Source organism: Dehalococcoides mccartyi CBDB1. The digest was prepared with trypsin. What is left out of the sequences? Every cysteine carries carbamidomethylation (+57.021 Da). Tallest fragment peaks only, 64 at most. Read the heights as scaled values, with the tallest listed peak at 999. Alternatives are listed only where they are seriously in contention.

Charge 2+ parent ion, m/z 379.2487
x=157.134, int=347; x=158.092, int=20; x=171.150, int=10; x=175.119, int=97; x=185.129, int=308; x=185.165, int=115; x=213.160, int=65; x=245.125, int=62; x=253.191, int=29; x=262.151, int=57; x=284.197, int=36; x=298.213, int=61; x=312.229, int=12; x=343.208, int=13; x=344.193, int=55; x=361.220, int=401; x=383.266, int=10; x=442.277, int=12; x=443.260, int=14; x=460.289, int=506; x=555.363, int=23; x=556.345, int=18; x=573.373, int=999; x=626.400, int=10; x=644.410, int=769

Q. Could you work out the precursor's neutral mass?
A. By the relation M = (m/z − 1.00728) × 2, M is 756.483 Da.

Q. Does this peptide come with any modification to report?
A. No modification to report.

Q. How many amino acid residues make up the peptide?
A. Residue count: 7.

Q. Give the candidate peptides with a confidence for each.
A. {"IALVVSR": 0.99}

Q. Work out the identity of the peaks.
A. y1 (175.119), y2 (262.151), y3 (361.220), y4 (460.289), y5 (573.373), y6 (644.410), b2 (185.129), b3 (298.213), y1-NH3 (158.092), y2-NH3 (245.125), y3-H2O (343.208), y3-NH3 (344.193), y4-H2O (442.277), y4-NH3 (443.260), y5-H2O (555.363), y5-NH3 (556.345), y6-H2O (626.400), a2 (157.134), internal-LV-CO (185.165), internal-LV (213.160), internal-ALV (284.197), internal-LVV (312.229), internal-ALVV (383.266)

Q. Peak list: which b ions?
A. b2 and b3.

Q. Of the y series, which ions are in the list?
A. y1, y2, y3, y4, y5 and y6.